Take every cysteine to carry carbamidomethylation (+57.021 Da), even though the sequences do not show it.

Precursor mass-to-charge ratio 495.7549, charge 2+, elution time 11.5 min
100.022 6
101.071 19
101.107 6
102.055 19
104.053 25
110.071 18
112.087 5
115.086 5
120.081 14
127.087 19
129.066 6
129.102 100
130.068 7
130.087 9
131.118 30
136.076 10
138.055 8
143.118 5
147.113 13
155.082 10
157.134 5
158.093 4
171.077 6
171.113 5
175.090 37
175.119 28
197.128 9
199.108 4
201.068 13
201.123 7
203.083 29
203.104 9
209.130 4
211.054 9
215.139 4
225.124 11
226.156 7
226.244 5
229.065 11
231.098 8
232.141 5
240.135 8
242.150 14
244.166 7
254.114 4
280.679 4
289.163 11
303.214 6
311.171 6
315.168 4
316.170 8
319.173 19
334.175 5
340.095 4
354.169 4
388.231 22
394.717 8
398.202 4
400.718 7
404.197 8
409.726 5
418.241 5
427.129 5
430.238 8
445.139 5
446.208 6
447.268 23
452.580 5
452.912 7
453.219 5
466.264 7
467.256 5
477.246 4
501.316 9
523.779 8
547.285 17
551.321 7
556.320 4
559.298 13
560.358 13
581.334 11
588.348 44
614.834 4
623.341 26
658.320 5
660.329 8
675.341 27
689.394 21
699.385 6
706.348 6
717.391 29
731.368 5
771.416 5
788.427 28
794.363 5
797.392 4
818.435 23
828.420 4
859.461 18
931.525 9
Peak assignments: 147.113 [y1 +K] | 303.214 [y2 +R] | 418.241 [y3 +D] | 547.285 [y4 +E] | 675.341 [y5 +Q] | 788.427 [y6 +L] | 394.717 [y6(2+)] | 859.461 [y7 +A] | 430.238 [y7(2+)] | 203.083 [b2 +MA] | 316.170 [b3 +L] | 129.102 [y1-18] | 130.087 [y1-17] | 658.320 [y5-17] | 175.090 [a2] | 101.071 [Q immonium] | 101.107 [K immonium] | 102.055 [E immonium] | 104.053 [M immonium] | 112.087 [R-17 immonium]
Call: MALQEDRK
Estimated confidence: 99%
PTMs: none; Chemical formula: C40H71N13O14S; Intensity explained: 34%; Bonds covered: 7 of 7; From protein: HHIP-like protein 2 (HHIPL2, Q6UWX4); Position in protein: 529-536; Protein's organism: Homo sapiens; Termini: one end was not made by the enzyme; Residues the ladder does not order: none

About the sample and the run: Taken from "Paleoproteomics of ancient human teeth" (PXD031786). Sample from Homo sapiens. Proteins were proteolysed with trypsin. Note that the instrument was Orbitrap Exploris 480.